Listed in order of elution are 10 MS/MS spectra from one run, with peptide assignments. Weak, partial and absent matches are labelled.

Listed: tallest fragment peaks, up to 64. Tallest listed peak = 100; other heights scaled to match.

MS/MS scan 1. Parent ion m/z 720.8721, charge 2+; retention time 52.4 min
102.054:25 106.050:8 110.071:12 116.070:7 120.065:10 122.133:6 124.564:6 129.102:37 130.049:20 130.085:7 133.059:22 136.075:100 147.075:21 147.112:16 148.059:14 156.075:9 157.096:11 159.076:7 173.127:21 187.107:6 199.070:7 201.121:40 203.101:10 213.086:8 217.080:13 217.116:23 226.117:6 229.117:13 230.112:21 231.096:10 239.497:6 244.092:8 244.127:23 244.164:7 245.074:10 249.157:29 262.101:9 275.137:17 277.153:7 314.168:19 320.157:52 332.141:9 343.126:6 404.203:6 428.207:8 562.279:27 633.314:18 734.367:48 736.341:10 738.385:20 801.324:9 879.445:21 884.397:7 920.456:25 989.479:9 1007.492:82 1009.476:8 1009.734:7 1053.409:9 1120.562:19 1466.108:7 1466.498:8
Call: GVYISSVTAGSAAEK via the M+1 peak
Estimated confidence: 0.99
Assigned peaks: 102.054: immonium E, 129.102: a2, 130.085: y1-NH3, 136.075: immonium Y, 147.112: y1, 157.096: b2, 159.076: int(SA), 173.127: int(IS-CO), 187.107: int(SV), 201.121: int(IS), 230.112: int(TAG), 249.157: int(YI-CO), 277.153: int(YI), 320.157: b3, 562.279: y6, 633.314: y7, 734.367: y8, 920.456: y10, 989.479: y11-H2O, 1007.492: y11

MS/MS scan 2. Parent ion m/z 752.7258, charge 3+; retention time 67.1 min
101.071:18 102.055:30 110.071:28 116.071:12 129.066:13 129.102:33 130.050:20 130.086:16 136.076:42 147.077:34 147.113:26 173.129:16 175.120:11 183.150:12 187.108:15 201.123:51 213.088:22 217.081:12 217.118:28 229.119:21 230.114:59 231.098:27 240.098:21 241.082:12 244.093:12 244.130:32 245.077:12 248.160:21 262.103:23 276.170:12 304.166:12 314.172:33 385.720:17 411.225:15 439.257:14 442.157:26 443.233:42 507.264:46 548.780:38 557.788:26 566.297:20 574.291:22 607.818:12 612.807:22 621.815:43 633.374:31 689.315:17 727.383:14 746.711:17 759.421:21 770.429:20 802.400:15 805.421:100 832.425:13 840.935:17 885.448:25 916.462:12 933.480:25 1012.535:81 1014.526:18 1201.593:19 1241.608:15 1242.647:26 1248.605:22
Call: RLTVYHDQTQPLIDYYTK via the M+2 peak
Estimated confidence: 0.99
Assigned peaks: 101.071: immonium Q, 110.071: immonium H, 116.071: y2-NH3^2, 129.102: y1-H2O, 130.086: y1-NH3, 136.076: immonium Y, 147.113: y1, 173.129: int(TV-CO), 201.123: int(TV), 229.119: int(ID), 230.114: int(QT), 244.093: int(DQ), 248.160: y2, 385.720: b6^2, 411.225: y3, 439.257: int(PLID), 443.233: b7^2, 507.264: b8^2, 548.780: b9-H2O^2, 557.788: b9^2, 574.291: y4, 612.807: b10-H2O^2, 621.815: b10^2, 633.374: b5, 689.315: y5, 770.429: b6, 802.400: y6, 832.425: b14-NH3^2, 840.935: b14^2, 1012.535: y8

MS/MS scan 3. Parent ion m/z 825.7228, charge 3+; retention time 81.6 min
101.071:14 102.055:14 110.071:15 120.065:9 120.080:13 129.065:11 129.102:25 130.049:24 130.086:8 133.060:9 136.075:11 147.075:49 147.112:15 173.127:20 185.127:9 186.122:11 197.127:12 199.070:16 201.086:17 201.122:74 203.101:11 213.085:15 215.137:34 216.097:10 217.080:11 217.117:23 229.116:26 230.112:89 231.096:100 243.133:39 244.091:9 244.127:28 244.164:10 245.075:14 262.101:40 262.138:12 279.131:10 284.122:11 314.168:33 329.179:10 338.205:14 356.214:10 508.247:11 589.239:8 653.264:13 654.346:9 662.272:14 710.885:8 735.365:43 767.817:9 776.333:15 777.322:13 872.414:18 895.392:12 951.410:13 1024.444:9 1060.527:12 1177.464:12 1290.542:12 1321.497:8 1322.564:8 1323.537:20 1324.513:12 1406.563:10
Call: EIIAEQLNCEESEIHPETNFK via the M+2 peak
Estimated confidence: 0.55
Runners-up: EIIAEQ[+0.9840]LNCEESEIHPETNFK via the M+1 peak 0.25; EIIAEQLN[+0.9840]CEESEIHPETNFK via the M+1 peak 0.10
Deamidation and a 13C precursor both add about 1 Da.
Assigned peaks for the leading candidate: 101.071: immonium Q, 102.055: a1, 110.071: immonium H, 120.080: immonium F, 129.102: y1-H2O, 130.086: y1-NH3, 147.112: y1, 215.137: a2, 243.133: b2, 338.205: b3-H2O, 356.214: b3, 735.365: y6, 872.414: y7, 895.392: y15^2, 1024.444: b18-H2O^2

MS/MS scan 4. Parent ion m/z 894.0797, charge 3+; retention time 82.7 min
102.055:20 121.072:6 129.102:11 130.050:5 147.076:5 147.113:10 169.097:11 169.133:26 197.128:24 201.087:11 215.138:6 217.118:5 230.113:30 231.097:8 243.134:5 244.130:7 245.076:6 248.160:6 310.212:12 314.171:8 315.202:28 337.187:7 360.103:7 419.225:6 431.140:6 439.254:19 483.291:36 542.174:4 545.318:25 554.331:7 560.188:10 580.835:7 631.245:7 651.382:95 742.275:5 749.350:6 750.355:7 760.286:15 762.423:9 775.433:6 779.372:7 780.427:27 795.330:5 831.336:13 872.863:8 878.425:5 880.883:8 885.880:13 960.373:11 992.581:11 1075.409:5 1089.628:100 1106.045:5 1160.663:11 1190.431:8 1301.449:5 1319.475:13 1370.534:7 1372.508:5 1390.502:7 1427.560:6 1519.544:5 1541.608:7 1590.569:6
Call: GLSDEEEAEDDEAEAPVLEPAPAPAK via the M+1 peak
Estimated confidence: 0.99
Assigned peaks: 102.055: immonium E, 129.102: y1-H2O, 147.113: y1, 169.097: int(AP), 169.133: int(PV-CO), 197.128: int(PV), 201.087: int(EA), 215.138: int(LE-CO), 243.134: int(LE), 245.076: int(DE), 310.212: int(PVL), 315.202: y3, 337.187: int(PAPA), 360.103: int(EDD), 431.140: int(AEDD), 439.254: int(PVLE), 483.291: y5, 545.318: y11^2, 554.331: y6, 580.835: y12^2, 631.245: b6, 651.382: y7, 742.275: b7-H2O, 760.286: b7, 762.423: y8-H2O, 780.427: y8, 831.336: b8, 960.373: b9, 992.581: y10, 1075.409: b10, 1089.628: y11, 1160.663: y12, 1190.431: b11, 1301.449: b12-H2O, 1319.475: b12, 1372.508: b13-H2O, 1390.502: b13, 1519.544: b14, 1590.569: b15

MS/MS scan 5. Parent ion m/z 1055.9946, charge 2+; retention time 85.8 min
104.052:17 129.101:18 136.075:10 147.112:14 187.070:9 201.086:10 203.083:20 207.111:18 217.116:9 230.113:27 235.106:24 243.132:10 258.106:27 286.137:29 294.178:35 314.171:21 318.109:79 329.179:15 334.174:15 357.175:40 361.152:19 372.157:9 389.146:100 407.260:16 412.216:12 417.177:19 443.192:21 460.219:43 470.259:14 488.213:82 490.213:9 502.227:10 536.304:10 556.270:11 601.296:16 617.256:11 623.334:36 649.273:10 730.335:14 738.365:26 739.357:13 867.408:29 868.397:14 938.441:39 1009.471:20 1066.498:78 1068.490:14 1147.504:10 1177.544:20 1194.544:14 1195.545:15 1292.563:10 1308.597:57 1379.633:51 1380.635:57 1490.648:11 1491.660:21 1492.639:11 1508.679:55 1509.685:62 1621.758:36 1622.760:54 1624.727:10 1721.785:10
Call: MADAVIEANQGAAEDSEIFK via the M+2 peak
Estimated confidence: 0.99
Assigned peaks: 104.052: immonium M, 129.101: y1-H2O, 147.112: y1, 187.070: int(AD), 201.086: int(EA), 203.083: b2, 243.132: int(IE), 258.106: int(ADA), 286.137: int(DAV), 294.178: y2, 314.171: int(IEA), 318.109: b3, 357.175: int(ADAV), 361.152: a4, 389.146: b4, 407.260: y3, 460.219: a5, 488.213: b5, 536.304: y4, 601.296: b6, 623.334: y5, 730.335: b7, 738.365: y6, 867.408: y7, 938.441: y8, 1009.471: y9, 1066.498: y10, 1194.544: y11, 1195.545: y11 13C, 1308.597: y12, 1379.633: y13, 1380.635: y13 13C, 1491.660: y14-NH3, 1508.679: y14, 1509.685: y14 13C, 1621.758: y15, 1622.760: y15 13C

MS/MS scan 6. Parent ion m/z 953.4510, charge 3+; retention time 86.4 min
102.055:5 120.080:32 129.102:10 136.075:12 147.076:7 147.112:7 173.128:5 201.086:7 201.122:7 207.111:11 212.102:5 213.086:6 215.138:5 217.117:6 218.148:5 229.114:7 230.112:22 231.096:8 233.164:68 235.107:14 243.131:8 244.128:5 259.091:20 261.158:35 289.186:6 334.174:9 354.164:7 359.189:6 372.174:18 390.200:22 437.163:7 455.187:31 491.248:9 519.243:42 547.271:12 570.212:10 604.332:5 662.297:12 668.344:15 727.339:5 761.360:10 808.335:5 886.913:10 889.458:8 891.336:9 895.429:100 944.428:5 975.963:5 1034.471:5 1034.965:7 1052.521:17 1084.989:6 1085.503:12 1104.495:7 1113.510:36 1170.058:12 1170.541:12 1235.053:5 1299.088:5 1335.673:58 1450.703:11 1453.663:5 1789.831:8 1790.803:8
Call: FIEEIGTYDPNQDPSVYKVDEEAAK via the M+1 peak
Estimated confidence: 0.99
Assigned peaks: 102.055: immonium E, 120.080: immonium F, 129.102: y1-H2O, 136.075: immonium Y, 147.112: y1, 201.086: int(EA), 201.122: y2-NH3, 212.102: int(PN), 213.086: int(DP), 215.138: int(IE-CO), 218.148: y2, 231.096: int(EE-CO), 233.164: a2, 243.131: int(IE), 259.091: int(EE), 261.158: b2, 289.186: y3, 354.164: int(IEE-H2O), 372.174: int(IEE), 390.200: b3, 437.163: int(GTYD), 455.187: int(DPNQ), 491.248: a4, 519.243: b4, 547.271: y5, 662.297: y6, 668.344: y12^2, 761.360: y7, 886.913: y16-NH3^2, 889.458: y8, 895.429: y16^2, 944.428: y17-NH3^2, 1034.471: y18^2, 1034.965: y18^2 13C, 1052.521: y9, 1084.989: y19^2, 1104.495: y20-H2O^2, 1113.510: y20^2, 1170.058: y21^2, 1299.088: y23^2, 1335.673: y12, 1450.703: y13, 1789.831: y16

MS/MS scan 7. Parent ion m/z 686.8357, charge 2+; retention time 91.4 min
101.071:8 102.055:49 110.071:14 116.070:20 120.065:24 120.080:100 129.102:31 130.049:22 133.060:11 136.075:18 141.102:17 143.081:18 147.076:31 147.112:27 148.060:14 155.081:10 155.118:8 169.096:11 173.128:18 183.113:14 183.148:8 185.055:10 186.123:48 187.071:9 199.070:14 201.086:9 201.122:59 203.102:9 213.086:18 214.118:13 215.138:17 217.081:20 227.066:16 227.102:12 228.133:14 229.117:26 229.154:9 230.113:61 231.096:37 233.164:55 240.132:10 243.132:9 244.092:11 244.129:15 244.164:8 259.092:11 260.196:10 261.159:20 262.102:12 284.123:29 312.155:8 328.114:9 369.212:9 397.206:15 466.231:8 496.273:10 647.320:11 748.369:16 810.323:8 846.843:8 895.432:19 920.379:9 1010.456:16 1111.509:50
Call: FLTDFTEEELK via the M+1 peak
Estimated confidence: 0.99
Assigned peaks: 102.055: immonium E, 120.080: immonium F, 129.102: y1-H2O, 147.112: y1, 233.164: a2, 260.196: y2, 261.159: b2, 647.320: y5, 748.369: y6, 895.432: y7, 1010.456: y8, 1111.509: y9

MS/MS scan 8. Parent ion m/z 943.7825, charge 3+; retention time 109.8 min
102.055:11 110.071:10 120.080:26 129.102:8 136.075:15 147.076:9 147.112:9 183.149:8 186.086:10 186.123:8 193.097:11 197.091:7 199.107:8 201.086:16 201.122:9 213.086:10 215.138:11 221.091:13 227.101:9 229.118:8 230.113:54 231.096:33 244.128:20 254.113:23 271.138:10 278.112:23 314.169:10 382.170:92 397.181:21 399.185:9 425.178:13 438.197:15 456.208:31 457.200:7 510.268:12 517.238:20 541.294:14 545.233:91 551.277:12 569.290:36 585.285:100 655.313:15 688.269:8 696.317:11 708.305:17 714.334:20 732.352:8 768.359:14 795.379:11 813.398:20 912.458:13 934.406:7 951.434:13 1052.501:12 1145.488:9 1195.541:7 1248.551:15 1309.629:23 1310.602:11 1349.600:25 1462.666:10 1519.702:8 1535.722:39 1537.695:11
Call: VNGQYYPAGTEIPEPDNAVVEPPEDK via the M+1 peak
Estimated confidence: 0.90
Assigned peaks: 102.055: immonium E, 129.102: y1-H2O, 136.075: immonium Y, 147.112: y1, 186.086: int(GQ), 186.123: a2, 197.091: b2-NH3, 199.107: int(PE-CO), 201.122: int(VE-CO), 213.086: int(PD), 227.101: int(PE), 229.118: int(VE), 230.113: int(AGT), 231.096: int(TE), 244.128: y2-H2O, 254.113: b3-NH3, 271.138: b3, 382.170: b4-NH3, 456.208: int(PAGTE), 545.233: b5-NH3, 569.290: int(PAGTEI), 585.285: y5, 655.313: y12^2, 696.317: y6-H2O, 708.305: b6-NH3, 714.334: y6, 768.359: y14^2, 795.379: y7-H2O, 813.398: y7, 912.458: y8, 1052.501: y20^2, 1195.541: y11-NH3, 1309.629: y12, 1519.702: b14, 1535.722: y14

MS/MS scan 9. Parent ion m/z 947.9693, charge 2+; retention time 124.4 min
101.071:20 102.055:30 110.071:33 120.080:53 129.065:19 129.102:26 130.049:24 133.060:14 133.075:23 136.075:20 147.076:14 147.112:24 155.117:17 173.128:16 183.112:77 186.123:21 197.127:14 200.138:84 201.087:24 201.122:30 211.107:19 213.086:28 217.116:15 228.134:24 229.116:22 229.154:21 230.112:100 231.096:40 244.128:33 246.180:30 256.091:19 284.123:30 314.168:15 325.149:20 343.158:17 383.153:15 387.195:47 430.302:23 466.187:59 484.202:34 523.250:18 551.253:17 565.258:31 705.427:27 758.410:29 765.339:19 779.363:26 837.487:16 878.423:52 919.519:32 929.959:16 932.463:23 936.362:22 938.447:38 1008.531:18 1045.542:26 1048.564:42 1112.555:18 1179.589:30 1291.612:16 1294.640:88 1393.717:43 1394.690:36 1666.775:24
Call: QVDGTVDMEDVFQAIVK via the M+1 peak
Estimated confidence: 0.99
Assigned peaks: 101.071: a1, 102.055: immonium E, 120.080: immonium F, 129.102: y1-H2O, 147.112: y1, 200.138: a2, 211.107: b2-NH3, 228.134: b2, 229.154: y2-NH3, 246.180: y2, 325.149: b3-H2O, 343.158: b3, 383.153: b4-NH3, 430.302: y4, 484.202: b5-NH3, 705.427: y6, 919.519: y8, 938.447: p-H2O^2, 1048.564: y9, 1179.589: y10, 1294.640: y11, 1393.717: y12, 1666.775: y15

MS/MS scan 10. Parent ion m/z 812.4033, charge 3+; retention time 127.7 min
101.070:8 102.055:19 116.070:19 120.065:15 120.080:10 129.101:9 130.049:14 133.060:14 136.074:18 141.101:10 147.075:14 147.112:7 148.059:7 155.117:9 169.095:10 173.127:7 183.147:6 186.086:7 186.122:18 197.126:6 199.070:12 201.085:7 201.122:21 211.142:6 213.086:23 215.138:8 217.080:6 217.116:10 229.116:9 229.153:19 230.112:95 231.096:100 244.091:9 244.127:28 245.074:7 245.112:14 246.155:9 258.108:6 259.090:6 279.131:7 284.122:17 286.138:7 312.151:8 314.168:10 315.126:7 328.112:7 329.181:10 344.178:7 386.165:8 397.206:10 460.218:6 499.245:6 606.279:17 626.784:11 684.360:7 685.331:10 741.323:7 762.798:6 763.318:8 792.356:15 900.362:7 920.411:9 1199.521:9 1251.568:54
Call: NAEALWGIDVIPAYQWASSDAR via the M+2 peak
Estimated confidence: 0.90
Assigned peaks: 101.070: immonium Q, 102.055: immonium E, 136.074: immonium Y, 186.086: b2, 246.155: y2, 315.126: b3, 386.165: b4, 499.245: b5, 606.279: y6, 685.331: b6, 792.356: y7, 920.411: y8, 1251.568: y11

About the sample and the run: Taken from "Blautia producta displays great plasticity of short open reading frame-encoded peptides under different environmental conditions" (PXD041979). Species of origin: Blautia producta ATCC 27340 = DSM 2950. Cells were lysed by freeze-thaw in guanidine buffer. Large proteins were depleted by ACN precipitation with NaCl/TFA (acidic) or TEAB (basic). Samples were trypsin-digested for bottom-up C18 nanoLC-MS/MS (Q Exactive Plus, DDA HCD) or run intact by top-down C4 LC-FAIMS-MS/MS (Orbitrap Fusion Lumos). Sample conditions: strain: DSM 2950; genome: CP039126; material: cells; time: exponential phase; medium: YCFA; extract: low-molecular-weight fraction, basic depletion (ACN/TEAB). Cleaved with trypsin. Note that fragmentation was by HCD.